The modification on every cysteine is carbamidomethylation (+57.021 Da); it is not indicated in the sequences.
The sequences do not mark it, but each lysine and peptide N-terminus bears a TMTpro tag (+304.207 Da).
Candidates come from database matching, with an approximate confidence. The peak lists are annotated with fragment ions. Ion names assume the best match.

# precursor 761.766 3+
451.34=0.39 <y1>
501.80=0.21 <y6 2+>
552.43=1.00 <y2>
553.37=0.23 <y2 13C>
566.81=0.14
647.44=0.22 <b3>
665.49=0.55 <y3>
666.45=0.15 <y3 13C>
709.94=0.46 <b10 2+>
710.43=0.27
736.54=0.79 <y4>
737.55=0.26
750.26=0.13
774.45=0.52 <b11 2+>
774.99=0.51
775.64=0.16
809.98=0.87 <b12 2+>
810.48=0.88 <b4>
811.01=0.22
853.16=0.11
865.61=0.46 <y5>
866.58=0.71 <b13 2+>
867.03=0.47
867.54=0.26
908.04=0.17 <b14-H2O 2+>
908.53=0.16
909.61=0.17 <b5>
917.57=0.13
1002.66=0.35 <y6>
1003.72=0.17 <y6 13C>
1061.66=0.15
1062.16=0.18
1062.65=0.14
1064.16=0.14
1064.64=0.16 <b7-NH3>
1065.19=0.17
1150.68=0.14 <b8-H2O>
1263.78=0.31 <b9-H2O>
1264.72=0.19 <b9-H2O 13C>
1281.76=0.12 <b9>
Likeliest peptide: NLDYVATSIHEAITK, 0.99
Modified residues: only the fixed ones | Molecular formula: C90[13C]14H169N21[15N]4O31 | Monoisotopic mass: 2282.2767 Da | Intensity explained: 72% | Bonds covered: 9 of 14 | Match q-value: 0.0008 | Neutral mass: 2282.276 Da

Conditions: Taxonomy: Macaca mulatta. The sample: run type: fraction series; material: seminal fluid; mixed conditions: pre-THC, moderate THC, heavy THC and post-discontinuation samples plus pooled reference. Proteins were digested with trypsin. Run on Orbitrap Fusion. Fragment m/z values are accurate only to about 0.5.